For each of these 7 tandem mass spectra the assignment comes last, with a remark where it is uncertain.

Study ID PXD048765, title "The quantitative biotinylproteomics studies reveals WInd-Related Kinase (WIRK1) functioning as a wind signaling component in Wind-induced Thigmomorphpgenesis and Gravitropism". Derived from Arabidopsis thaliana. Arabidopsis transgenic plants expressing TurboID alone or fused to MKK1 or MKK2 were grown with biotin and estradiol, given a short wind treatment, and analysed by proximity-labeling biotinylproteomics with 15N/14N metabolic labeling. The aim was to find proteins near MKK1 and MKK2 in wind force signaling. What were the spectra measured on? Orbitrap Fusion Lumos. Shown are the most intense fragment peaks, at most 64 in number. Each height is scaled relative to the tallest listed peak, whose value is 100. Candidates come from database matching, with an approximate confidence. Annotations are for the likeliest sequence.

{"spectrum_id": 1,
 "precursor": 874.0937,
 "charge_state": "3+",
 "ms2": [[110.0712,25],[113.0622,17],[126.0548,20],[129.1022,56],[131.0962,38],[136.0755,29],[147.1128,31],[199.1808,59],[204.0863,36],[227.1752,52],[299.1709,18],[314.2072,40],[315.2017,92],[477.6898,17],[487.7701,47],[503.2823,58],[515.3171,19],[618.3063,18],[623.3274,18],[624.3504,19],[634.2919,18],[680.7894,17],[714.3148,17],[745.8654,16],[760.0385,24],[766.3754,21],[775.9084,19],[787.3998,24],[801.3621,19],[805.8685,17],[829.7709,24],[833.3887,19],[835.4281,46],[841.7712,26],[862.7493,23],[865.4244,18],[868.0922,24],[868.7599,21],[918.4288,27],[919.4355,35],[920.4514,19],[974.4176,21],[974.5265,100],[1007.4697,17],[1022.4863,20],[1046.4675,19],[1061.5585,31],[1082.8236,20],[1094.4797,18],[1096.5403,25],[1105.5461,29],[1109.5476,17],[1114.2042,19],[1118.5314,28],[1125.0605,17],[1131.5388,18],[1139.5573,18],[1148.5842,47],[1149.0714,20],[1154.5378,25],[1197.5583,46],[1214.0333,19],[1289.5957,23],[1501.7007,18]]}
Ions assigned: no ion series assigned
ID: unknown

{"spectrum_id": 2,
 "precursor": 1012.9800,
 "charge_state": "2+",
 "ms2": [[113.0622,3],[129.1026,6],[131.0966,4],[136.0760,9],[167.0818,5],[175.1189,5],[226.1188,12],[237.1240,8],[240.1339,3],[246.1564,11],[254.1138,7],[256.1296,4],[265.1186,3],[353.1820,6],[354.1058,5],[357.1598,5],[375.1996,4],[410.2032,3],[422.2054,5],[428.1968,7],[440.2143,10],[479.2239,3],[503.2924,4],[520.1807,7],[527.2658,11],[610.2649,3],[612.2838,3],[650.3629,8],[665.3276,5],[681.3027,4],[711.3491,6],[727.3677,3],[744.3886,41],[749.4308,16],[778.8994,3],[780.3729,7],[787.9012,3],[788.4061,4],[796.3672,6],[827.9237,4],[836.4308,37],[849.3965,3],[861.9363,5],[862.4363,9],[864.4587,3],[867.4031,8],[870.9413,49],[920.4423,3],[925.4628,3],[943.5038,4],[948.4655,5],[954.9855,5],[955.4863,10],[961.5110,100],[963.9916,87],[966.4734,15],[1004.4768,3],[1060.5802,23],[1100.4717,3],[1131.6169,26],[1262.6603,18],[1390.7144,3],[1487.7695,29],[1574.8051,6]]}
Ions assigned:
m/z 175.1189: y1+ +R
m/z 246.1564: y2+ +A
m/z 375.1996: y3+ +E
m/z 503.2924: y4+ +K
m/z 650.3629: y5+ +F
m/z 749.4308: y6+ +V
m/z 864.4587: y7+ +D
m/z 961.5110: y8+ +P
m/z 1060.5802: y9+ +V
m/z 1131.6169: y10+ +A
m/z 1262.6603: y11+ +M
m/z 1390.7144: y12+ +Q
m/z 1487.7695: y13+ +P
m/z 744.3886: y13++
m/z 1574.8051: y14+ +S
m/z 787.9012: y14++
m/z 836.4308: y15++ +P
m/z 354.1058: b3+ +SVS[+79.9663]
m/z 943.5038: y8-H2O+
m/z 778.8994: y14-H2O++
m/z 827.9237: y15-NH3++
m/z 870.9413: y16-H3PO4++
m/z 256.1296: b3-H3PO4+
m/z 353.1820: b4-H3PO4+
m/z 440.2143: b5-H3PO4+
m/z 520.1807: b5-H2O+
m/z 665.3276: b7-H3PO4+
m/z 796.3672: b8-H3PO4+
m/z 867.4031: b9-H3PO4+
m/z 966.4734: b10-H3PO4+
m/z 963.9916: p-H3PO4++
m/z 226.1188: int(PQ)
m/z 357.1598: int(PQM)
m/z 410.2032: int(PSPQ)
m/z 428.1968: int(PQMA)
m/z 527.2658: int(PQMAV)
m/z 612.2838: int(PSPQMA)
m/z 788.4061: y14++ isotope
ID: SVS[+79.9663]PSPQMAVPDVFKEAR (confidence 0.98)
Calculated mass: 2023.9438 Da

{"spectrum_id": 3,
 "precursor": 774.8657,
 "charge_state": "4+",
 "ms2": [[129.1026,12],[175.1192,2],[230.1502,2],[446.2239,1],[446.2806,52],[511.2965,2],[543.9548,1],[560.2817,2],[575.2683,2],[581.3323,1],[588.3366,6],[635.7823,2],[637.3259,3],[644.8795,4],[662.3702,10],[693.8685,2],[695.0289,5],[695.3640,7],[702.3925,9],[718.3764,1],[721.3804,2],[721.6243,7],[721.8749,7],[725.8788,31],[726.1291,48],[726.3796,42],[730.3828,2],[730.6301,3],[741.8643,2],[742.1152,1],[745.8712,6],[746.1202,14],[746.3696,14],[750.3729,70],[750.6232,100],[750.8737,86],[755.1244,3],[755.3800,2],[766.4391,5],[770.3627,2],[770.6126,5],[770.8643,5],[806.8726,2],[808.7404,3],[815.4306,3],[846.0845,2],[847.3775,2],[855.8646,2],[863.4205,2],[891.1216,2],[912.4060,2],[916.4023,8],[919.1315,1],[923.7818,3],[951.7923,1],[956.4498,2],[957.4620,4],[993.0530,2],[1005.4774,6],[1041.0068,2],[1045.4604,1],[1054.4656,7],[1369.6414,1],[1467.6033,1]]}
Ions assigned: no ion series assigned
ID: no confident match

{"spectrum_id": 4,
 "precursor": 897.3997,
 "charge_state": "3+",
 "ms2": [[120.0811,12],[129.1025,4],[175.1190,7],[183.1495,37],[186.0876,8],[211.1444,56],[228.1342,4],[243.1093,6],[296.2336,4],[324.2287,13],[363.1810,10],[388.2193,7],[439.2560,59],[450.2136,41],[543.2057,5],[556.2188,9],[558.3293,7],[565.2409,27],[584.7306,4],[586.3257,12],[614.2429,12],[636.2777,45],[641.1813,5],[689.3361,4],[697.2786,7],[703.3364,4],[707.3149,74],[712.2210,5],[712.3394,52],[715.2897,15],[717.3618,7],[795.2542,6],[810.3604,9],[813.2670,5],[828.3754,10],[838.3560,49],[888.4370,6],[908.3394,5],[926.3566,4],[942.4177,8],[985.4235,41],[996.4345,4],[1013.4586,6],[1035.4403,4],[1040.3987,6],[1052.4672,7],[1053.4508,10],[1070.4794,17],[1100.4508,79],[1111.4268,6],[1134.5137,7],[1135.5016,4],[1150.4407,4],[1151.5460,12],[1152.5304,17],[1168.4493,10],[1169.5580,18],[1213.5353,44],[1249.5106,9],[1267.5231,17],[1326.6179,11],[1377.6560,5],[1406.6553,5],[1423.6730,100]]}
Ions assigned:
m/z 175.1190: y1+ +R
m/z 363.1810: y3+ +GM
m/z 450.2136: y4+ +S
m/z 565.2409: y5+ +D
m/z 636.2777: y6+ +A
m/z 707.3149: y7+ +A
m/z 838.3560: y8+ +M
m/z 985.4235: y9+ +F
m/z 1100.4508: y10+ +D
m/z 1213.5353: y11+ +I
m/z 1326.6179: y12+ +L
m/z 1423.6730: y13+ +P
m/z 712.3394: y13++
m/z 641.1813: b6+
m/z 712.2210: b7+ +A
m/z 813.2670: b8+ +T
m/z 926.3566: b9+ +L
m/z 1040.3987: b10+ +N
m/z 1111.4268: b11+ +A
m/z 1168.4493: b12+ +G
m/z 1267.5231: b13+ +V
m/z 1406.6553: y13-NH3+
m/z 703.3364: y13-H2O++
m/z 543.2057: b6-H3PO4+
m/z 614.2429: b7-H3PO4+
m/z 715.2897: b8-H3PO4+
m/z 795.2542: b8-H2O+
m/z 828.3754: b9-H3PO4+
m/z 908.3394: b9-H2O+
m/z 942.4177: b10-H3PO4+
m/z 1013.4586: b11-H3PO4+
m/z 1070.4794: b12-H3PO4+
m/z 1150.4407: b12-H2O+
m/z 1249.5106: b13-H2O+
m/z 183.1495: int(PL-CO)
m/z 186.0876: int(NA)
m/z 211.1444: int(PL)
m/z 228.1342: int(LN)
m/z 243.1093: int(NAG)
m/z 324.2287: int(PLI)
m/z 439.2560: int(PLID)
m/z 586.3257: int(PLIDF)
m/z 717.3618: int(PLIDFM)
m/z 120.0811: imm. F
ID: GAES[+79.9663]TDATLNAGVPLIDFMAADSGMR (confidence 0.70); alternatively GAEST[+79.9663]DATLNAGVPLIDFMAADSGMR (confidence 0.30)
Positional isomers that this scan does not fully resolve.

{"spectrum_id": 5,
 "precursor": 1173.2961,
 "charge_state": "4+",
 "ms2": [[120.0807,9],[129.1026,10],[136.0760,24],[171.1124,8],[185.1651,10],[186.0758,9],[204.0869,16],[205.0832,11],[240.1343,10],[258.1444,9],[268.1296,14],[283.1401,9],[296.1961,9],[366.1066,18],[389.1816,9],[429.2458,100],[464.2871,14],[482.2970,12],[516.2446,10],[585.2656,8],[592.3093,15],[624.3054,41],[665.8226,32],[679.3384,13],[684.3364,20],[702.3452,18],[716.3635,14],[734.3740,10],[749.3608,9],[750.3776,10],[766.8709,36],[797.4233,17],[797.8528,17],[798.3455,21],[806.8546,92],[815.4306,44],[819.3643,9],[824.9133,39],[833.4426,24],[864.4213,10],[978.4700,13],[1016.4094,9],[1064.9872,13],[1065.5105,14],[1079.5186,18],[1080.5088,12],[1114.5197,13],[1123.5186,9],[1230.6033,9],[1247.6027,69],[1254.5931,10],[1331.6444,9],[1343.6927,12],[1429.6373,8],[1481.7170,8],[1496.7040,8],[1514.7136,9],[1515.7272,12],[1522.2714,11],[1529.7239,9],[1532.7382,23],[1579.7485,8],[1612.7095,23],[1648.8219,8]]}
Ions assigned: no ion series assigned
ID: unknown

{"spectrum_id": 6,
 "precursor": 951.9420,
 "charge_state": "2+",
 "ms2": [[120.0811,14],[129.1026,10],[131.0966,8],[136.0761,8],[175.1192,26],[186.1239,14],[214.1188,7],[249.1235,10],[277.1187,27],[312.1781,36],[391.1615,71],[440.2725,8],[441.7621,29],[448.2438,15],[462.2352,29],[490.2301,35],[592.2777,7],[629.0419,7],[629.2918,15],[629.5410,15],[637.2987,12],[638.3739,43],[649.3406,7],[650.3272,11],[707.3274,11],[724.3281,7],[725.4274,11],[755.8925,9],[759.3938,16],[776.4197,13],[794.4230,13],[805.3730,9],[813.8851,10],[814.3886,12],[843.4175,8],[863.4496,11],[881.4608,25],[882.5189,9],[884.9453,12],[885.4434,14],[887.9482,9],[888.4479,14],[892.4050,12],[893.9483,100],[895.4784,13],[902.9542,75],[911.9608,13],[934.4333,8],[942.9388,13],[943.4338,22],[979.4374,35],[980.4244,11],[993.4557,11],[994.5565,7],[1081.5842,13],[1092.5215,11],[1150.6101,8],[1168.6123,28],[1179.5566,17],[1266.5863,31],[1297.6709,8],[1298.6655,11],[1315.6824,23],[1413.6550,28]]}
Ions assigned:
m/z 175.1192: y1+ +R
m/z 312.1781: y2+ +H
m/z 440.2725: y3+ +K
m/z 638.3739: y5+ +PT
m/z 805.3730: y6+ +S[+79.9663]
m/z 892.4050: y7+ +S
m/z 979.4374: y8+ +S
m/z 1092.5215: y9+ +I
m/z 1179.5566: y10+ +S
m/z 1266.5863: y11+ +S
m/z 1413.6550: y12+ +F
m/z 707.3274: y12++
m/z 813.8851: y14++ +NV
m/z 277.1187: b2+ +FE
m/z 391.1615: b3+ +N
m/z 490.2301: b4+ +V
m/z 637.2987: b5+ +F
m/z 724.3281: b6+ +S
m/z 794.4230: y7-H3PO4+
m/z 881.4608: y8-H3PO4+
m/z 1081.5842: y10-H3PO4+
m/z 1168.6123: y11-H3PO4+
m/z 1315.6824: y12-H3PO4+
m/z 249.1235: a2+
m/z 462.2352: a4+
m/z 902.9542: p-H3PO4++
m/z 942.9388: p-H2O++
m/z 943.4338: p-NH3++
m/z 186.1239: int(NV-CO)
m/z 214.1188: int(NV)
m/z 120.0811: imm. F
m/z 814.3886: y14++ isotope
m/z 980.4244: y8+ isotope
ID: FENVFSSISSS[+79.9663]PTKHR (confidence 0.95)
Calculated mass: 1901.8673 Da

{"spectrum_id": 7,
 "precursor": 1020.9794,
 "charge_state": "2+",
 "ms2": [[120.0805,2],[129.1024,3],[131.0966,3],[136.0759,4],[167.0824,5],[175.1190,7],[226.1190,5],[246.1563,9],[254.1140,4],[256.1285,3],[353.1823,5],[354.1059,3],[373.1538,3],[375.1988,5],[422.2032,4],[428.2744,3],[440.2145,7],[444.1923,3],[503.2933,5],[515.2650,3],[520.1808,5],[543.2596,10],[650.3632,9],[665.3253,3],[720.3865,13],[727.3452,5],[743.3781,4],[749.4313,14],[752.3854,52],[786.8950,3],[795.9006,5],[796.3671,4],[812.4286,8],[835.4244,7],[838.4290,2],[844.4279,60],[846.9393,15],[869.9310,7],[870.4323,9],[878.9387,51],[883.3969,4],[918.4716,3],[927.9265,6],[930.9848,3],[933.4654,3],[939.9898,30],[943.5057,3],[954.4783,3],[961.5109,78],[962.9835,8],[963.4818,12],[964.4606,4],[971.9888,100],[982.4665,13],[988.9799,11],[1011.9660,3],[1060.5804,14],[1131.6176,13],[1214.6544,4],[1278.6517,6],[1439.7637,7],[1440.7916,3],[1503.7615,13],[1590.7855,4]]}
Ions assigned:
m/z 175.1190: y1+ +R
m/z 246.1563: y2+ +A
m/z 375.1988: y3+ +E
m/z 503.2933: y4+ +K
m/z 650.3632: y5+ +F
m/z 749.4313: y6+ +V
m/z 961.5109: y8+ +PD
m/z 1060.5804: y9+ +V
m/z 1131.6176: y10+ +A
m/z 1278.6517: y11+ +M[+15.9949]
m/z 1503.7615: y13+ +PQ
m/z 752.3854: y13++
m/z 1590.7855: y14+ +S
m/z 795.9006: y14++
m/z 844.4279: y15++ +P
m/z 927.9265: y16++ +S[+79.9663]
m/z 354.1059: b3+ +SVS[+79.9663]
m/z 943.5057: y8-H2O+
m/z 1214.6544: y11-CH4SO+
m/z 1439.7637: y13-CH4SO+
m/z 720.3865: y13-CH4SO++
m/z 743.3781: y13-H2O++
m/z 786.8950: y14-H2O++
m/z 812.4286: y15-CH4SO++
m/z 835.4244: y15-H2O++
m/z 878.9387: y16-H3PO4++
m/z 256.1285: b3-H3PO4+
m/z 353.1823: b4-H3PO4+
m/z 440.2145: b5-H3PO4+
m/z 520.1808: b5-H2O+
m/z 665.3253: b7-H3PO4+
m/z 883.3969: b9-H3PO4+
m/z 982.4665: b10-H3PO4+
m/z 971.9888: p-H3PO4++
m/z 988.9799: p-CH4SO++
m/z 1011.9660: p-H2O++
m/z 226.1190: int(PQ)
m/z 373.1538: int(PQM[+15.9949])
m/z 444.1923: int(PQM[+15.9949]A)
m/z 543.2596: int(PQM[+15.9949]AV)
m/z 120.0805: imm. F
ID: SVS[+79.9663]PSPQM[+15.9949]AVPDVFKEAR (confidence 0.98)
Calculated mass: 2039.9387 Da